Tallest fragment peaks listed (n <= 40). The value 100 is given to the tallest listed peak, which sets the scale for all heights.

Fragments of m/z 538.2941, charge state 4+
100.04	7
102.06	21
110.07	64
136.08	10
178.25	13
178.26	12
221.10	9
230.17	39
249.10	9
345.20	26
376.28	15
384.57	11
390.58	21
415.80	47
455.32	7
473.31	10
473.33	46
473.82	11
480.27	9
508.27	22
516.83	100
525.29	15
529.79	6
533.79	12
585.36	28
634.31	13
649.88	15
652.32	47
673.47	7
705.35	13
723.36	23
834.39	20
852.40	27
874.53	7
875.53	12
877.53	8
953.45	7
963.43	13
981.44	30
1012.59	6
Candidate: none found
Observed mass: 2149.147 Da

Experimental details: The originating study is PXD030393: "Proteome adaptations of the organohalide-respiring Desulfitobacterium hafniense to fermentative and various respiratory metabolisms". The sample analysed here came from Desulfitobacterium hafniense DCB-2. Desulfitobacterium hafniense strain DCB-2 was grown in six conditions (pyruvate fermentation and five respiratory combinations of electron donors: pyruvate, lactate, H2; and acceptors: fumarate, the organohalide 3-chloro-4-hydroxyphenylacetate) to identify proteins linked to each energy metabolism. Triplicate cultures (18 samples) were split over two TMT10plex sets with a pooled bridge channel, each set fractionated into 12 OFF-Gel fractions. Experimental condition: strain: DCB-2; material: cells; extract: OFF-Gel peptide fraction; fraction: 03. Digestion: trypsin. The spectra come from Orbitrap Fusion Lumos, and fragmentation was by HCD.